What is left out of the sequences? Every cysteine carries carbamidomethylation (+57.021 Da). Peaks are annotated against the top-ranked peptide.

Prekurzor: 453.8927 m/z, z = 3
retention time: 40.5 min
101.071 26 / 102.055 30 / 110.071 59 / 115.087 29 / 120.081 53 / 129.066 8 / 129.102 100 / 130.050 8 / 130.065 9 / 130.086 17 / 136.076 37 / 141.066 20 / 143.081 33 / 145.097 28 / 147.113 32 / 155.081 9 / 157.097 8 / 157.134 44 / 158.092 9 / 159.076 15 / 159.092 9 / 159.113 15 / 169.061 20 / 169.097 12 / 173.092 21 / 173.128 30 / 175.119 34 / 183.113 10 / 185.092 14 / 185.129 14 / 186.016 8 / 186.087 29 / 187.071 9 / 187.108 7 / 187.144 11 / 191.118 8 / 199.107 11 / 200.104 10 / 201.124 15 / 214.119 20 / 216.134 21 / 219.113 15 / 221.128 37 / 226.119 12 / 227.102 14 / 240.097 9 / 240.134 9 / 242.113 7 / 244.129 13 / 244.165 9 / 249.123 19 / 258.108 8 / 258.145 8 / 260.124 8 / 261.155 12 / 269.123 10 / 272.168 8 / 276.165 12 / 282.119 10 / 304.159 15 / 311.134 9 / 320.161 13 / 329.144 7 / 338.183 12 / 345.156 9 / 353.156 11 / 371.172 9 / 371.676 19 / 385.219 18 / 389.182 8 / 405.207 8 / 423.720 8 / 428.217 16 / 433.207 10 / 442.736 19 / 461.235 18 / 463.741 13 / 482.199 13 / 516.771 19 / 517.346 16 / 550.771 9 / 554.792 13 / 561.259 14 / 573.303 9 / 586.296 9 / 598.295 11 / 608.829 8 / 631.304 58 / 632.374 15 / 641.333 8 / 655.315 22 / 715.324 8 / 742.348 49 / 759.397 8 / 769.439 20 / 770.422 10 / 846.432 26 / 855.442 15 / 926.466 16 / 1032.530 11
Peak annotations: 147.113 [y1 +K], 261.155 [y2 +N], 461.235 [y4 +AE], 598.295 [y5 +H], 655.315 [y6 +G], 742.348 [y7 +S], 371.676 [y7^2], 855.442 [y8 +I], 428.217 [y8^2], 926.466 [y9 +A], 463.741 [y9^2], 186.087 [b2 +AN], 129.102 [y1-H2O], 130.086 [y1-NH3], 244.129 [y2-NH3], 169.061 [b2-NH3], 269.123 [b3-H2O], 158.092 [a2], 240.134 [internal ISG-H2O], 258.145 [internal ISG], 282.119 [internal SGH], 320.161 [internal TFA], 353.156 [internal SGHA], 102.055 [imm E], 110.071 [imm H], 120.081 [imm F]
Matches: {"ANTFAISGHAENK": "very high"}
Elemental formula: C58H90N18O20; Calculated mass: 1358.6579 Da; Precursor error: -1.2 ppm; Matched intensity: 35%; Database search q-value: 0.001; From protein: Transcription factor BTF3 (DPMN_192604, A0A9D3Y508)

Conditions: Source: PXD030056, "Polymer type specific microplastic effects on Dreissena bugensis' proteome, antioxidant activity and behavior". Sample origin: Dreissena rostriformis bugensis. Sample details: material: digestive gland. Cleavage enzyme: trypsin. Instrument | Q Exactive HF-X.